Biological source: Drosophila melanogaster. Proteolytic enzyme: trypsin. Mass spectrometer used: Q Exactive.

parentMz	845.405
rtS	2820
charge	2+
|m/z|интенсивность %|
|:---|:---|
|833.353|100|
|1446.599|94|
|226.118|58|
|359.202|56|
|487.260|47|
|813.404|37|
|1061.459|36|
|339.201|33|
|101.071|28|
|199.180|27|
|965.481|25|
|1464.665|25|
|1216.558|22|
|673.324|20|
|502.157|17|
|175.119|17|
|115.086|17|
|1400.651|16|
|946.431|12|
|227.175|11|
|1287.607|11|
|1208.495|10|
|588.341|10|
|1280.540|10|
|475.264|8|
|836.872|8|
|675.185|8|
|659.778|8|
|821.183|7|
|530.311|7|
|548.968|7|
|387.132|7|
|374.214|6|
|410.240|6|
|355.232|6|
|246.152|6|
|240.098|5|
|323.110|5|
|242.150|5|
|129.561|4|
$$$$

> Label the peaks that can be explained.
y1+	175.119
y2+	246.152
y3+	374.214
y4+	475.264
y5+	588.341
y12+	1464.665
b2+	226.118
b3+	339.201
b4+	410.240
y11-CH4SO+	1287.607
precursor-CH4SO++	813.404
Q immonium	101.071

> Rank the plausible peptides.
PQLAQC[Carbamidomethyl]QM[Oxidation]ELTQAR
Certainty: 99%

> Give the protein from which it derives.
AT20528p (CG3213, A9UN17), residues 544 to 557; it is shared, with other genes numbering 1.